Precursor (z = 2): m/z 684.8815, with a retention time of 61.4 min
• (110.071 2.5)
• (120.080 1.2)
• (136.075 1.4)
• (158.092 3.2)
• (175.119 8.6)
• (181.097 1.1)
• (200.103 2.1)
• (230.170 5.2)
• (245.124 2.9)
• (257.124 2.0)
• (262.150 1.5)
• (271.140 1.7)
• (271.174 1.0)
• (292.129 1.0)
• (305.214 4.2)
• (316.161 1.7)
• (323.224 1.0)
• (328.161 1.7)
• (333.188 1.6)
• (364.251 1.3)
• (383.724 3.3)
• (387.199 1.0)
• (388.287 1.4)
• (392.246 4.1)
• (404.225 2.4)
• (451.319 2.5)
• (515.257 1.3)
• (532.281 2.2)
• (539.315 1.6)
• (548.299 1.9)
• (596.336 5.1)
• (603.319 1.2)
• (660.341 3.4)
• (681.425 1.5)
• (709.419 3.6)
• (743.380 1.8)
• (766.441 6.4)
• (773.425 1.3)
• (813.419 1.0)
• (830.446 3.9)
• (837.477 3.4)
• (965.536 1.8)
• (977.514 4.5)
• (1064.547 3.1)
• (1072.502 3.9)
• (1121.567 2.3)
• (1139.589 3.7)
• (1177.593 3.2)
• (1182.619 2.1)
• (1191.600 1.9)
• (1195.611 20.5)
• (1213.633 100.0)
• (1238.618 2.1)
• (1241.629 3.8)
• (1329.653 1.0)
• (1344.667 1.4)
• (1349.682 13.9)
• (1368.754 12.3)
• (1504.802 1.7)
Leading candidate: [+304.2071]-SFGLGAQAASR 99%
PTMs: a TMTpro tag on the N-terminus | Chemical formula: C53[13C]7H98N16[15N]2O18 | Precursor mass error: +0.2 ppm | Bonds covered: 10 of 10 | Observed mass: 1367.748 Da | Residues the ladder does not order: none
Ions assigned: 1368.754: prec | 175.119: y1 | 766.441: b5 | 596.336: b3 | 977.514: y10 | 305.214: intact tag | 392.246: b1 | 830.446: y9 | 709.419: b4 | 660.341: y7 | 837.477: b6 | 158.092: y1-NH3 | 245.124: y2-NH3 | 404.225: y4 | 532.281: y5 | 257.124: int GAQ | 965.536: b7 | 328.161: int GAQA | 271.140: int AQA | 316.161: y3-NH3 | 539.315: b2 | 333.188: y3 | 681.425: a4 | 262.150: y2 | 364.251: a1 | 515.257: y5-NH3 | 773.425: y8 | 603.319: y6 | 120.080: F immonium | 387.199: y4-NH3 | 813.419: y9-NH3

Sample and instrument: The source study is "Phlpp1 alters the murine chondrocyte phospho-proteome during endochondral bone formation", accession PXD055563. Source species: Mus musculus. Sample conditions: material: chondrocytes; extract: total protein (unenriched); fraction: 10. Protease used: trypsin. MS/MS acquired on Orbitrap Fusion Lumos.